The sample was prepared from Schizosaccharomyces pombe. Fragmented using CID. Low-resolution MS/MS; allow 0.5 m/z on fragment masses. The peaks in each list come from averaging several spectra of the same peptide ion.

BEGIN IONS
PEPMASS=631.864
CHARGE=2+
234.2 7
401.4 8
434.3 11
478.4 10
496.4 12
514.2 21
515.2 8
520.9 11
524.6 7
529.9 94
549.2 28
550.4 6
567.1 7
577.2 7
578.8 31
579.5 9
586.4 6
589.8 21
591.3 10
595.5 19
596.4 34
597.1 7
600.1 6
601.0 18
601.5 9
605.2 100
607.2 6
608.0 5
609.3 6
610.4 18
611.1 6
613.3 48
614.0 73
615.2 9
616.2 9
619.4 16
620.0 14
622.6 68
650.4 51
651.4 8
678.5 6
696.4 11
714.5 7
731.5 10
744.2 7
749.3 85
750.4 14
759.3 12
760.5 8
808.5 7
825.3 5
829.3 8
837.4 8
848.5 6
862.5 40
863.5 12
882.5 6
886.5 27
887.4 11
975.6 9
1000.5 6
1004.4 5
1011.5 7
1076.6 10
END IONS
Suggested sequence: VSTLLVTDSISK (0.99)
Mods: none | Share of listed intensity explained: 47% | Bonds covered: 8 of 11 | Protein's organism: Schizosaccharomyces pombe
Labelled peaks:
- y(2), 234.2
- y(4), 434.3
- b(5), 514.2
- b(5) isotope, 515.2
- y(10)-H2O²⁺, 529.9
- y(5), 549.2
- b(6), 613.3
- p-H2O²⁺, 622.6
- y(6), 650.4
- y(6) isotope, 651.4
- b(7)-H2O, 696.4
- b(7), 714.5
- y(7), 749.3
- y(7) isotope, 750.4
- b(8), 829.3
- y(8), 862.5
- y(8) isotope, 863.5
- y(9), 975.6
- b(10)-H2O, 1011.5
- y(10), 1076.6